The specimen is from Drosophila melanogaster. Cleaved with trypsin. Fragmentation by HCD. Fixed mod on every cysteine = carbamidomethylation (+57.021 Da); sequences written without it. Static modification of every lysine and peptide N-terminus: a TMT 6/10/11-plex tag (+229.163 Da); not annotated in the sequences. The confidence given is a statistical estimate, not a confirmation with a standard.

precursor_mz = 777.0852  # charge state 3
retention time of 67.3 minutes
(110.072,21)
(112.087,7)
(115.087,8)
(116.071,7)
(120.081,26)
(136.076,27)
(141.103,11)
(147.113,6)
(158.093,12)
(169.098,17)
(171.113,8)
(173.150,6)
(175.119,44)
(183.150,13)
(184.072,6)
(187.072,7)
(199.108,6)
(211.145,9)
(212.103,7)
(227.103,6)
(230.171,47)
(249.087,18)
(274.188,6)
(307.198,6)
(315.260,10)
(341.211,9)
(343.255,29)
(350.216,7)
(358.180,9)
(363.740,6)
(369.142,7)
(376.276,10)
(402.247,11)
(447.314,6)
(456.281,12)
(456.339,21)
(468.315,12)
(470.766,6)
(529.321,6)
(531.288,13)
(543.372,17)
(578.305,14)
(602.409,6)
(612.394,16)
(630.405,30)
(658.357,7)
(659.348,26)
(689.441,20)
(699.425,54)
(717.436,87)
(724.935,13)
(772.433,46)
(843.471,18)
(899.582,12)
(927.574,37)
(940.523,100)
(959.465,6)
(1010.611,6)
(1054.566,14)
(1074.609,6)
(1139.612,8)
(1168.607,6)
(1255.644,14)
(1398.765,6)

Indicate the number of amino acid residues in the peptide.
Residues: 19.

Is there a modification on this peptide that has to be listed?
Yes: oxidation on M8.

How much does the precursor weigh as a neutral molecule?
Mass (neutral) 2328.234 Da, computed as (m/z − 1.00728) × 3.

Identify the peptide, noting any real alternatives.
LLSSSPLM(+15.99)SNNPALQEQVR (prob. 99%)

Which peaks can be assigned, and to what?
175.119 y_1+ +R, 274.188 y_2+ +V, 402.247 y_3+ +Q, 531.288 y_4+ +E, 659.348 y_5+ +Q, 772.433 y_6+ +L, 843.471 y_7+ +A, 940.523 y_8+ +P, 470.766 y_8++, 1054.566 y_9+ +N, 1168.607 y_10+ +N, 1255.644 y_11+ +S, 343.255 b_1+ +L, 456.339 b_2+ +L, 543.372 b_3+ +S, 630.405 b_4+ +S, 717.436 b_5+ +S, 927.574 b_7+ +PL, 1074.609 b_8+ +M(+15.99), 158.093 y_1-NH3+, 612.394 b_4-H2O+, 699.425 b_5-H2O+, 1010.611 b_8-CH4SO+, 315.260 a_1+, 602.409 a_4+, 689.441 a_5+, 899.582 a_7+, 141.103 internal PA-CO, 169.098 internal PA, 183.150 internal PL-CO, 211.145 internal PL, 212.103 internal NP, 358.180 internal PLM(+15.99), 112.087 imm(R-NH3), 230.171 intact tag

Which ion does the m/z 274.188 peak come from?
Peak m/z 274.188 -> y_2+: the last 2 residues (VR), charge 1+.